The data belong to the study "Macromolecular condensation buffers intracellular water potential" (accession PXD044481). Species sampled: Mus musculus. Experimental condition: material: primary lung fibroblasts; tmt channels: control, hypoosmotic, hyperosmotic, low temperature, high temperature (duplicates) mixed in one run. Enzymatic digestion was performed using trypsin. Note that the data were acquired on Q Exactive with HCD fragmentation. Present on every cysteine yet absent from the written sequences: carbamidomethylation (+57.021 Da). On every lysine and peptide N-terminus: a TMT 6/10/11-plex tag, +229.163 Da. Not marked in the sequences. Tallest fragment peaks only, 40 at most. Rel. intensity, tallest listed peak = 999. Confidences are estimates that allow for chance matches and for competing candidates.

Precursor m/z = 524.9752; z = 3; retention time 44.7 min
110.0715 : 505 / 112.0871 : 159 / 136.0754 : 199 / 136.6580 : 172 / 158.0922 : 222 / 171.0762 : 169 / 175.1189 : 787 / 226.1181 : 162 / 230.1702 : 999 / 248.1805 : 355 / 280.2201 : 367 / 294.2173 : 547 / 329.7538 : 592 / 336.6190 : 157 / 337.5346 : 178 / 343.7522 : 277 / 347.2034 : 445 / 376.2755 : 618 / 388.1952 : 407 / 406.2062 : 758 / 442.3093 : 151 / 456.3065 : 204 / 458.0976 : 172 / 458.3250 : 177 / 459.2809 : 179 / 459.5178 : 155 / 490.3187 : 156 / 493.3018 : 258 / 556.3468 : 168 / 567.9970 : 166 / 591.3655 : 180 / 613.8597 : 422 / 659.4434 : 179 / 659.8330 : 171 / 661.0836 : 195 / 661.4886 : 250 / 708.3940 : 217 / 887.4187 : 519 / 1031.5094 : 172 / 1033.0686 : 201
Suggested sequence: KVPQAEDTAR [99%]
Modified residues: only the fixed ones; Chemical formula: C62[13C]8H119N17[15N]2O21; Precursor mass error: +0.0 ppm; Intensity explained: 38%; Cleavages seen: 6 of 9; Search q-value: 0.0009; Protein: MAD2L1-binding protein (Mad2l1bp, Q9DCX1); Position in protein: 103-112; Measured neutral mass: 1571.904 Da
Annotated peaks: 112.0871 Imm-R-NH3, 158.0922 y1-NH3, 175.1189 y1, 230.1702 intact tag, 294.2173 b1^2+, 343.7522 b2^2+, 347.2034 y3, 456.3065 b4^2+, 556.3468 b6^2+, 613.8597 b7^2+, 887.4187 y8